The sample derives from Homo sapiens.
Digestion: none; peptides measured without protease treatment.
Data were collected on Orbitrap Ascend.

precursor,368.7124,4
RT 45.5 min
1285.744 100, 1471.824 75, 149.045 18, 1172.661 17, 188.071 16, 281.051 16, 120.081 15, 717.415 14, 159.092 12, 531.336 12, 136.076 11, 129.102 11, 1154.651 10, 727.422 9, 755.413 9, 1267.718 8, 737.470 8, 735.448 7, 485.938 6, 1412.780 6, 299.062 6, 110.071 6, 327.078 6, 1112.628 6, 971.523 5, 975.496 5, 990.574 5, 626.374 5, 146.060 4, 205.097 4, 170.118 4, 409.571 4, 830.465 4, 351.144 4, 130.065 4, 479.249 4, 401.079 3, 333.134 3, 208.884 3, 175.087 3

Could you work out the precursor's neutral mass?
In daltons, 1470.820, from (m/z − 1.00728) × 4.

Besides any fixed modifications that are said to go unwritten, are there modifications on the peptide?
No, nothing to report.

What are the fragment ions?
205.097 (y1) | 717.415 (y5) | 975.496 (y7) | 626.374 (b5) | 755.413 (b6) | 1154.651 (b9) | 1267.718 (b10) | 479.249 (y7-H2O^2+) | 727.422 (a6) | 1471.824 (precursor) | 159.092 (immonium W)

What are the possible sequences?
RARLEESRRLW (prob. 99%)

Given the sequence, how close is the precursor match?
The error is +2.5 ppm relative to the theoretical m/z of 368.7115.